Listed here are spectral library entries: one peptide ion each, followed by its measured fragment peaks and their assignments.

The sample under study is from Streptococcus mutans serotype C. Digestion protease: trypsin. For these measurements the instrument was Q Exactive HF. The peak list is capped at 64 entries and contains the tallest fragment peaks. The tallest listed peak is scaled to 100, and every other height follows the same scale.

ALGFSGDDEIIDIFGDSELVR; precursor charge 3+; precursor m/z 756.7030
157.133 10 a2
175.118 16 y1
177.102 3 internal-GF-CO
180.101 2
185.128 8 b2
186.085 3
201.122 15 internal-ID-CO
205.098 4 internal-GF
226.117 3
227.176 2 internal-II
229.118 14 internal-ID
233.164 3
242.149 6 b3
245.076 2 internal-DE
257.159 2 y2-NH3
261.124 2
274.186 6 y2
361.222 3
387.270 11 y3
458.290 2
476.250 2 b5
486.142 2
504.156 8
516.310 5 y4
548.241 3
577.255 2
599.226 2
603.344 49 y5
617.240 2
648.297 2 b7
695.300 2
718.370 25 y6
758.363 3 y7-NH3
763.325 3 b8
764.318 3
775.392 100 y7
818.390 3
821.325 3
846.346 3
874.354 9 b9-H2O
875.344 3
892.367 26 b9
904.452 3 y8-H2O
905.440 3 y8-NH3
922.461 84 y8
953.387 7
977.449 3 a10
987.427 8 b10-H2O
1005.445 24 b10
1006.465 12
1035.549 13 y9
1049.431 3
1052.454 7
1118.522 2 b11
1150.566 24 y10
1152.564 3
1233.560 18 b12
1263.651 8 y11
Assignment confidence: almost certain, 99%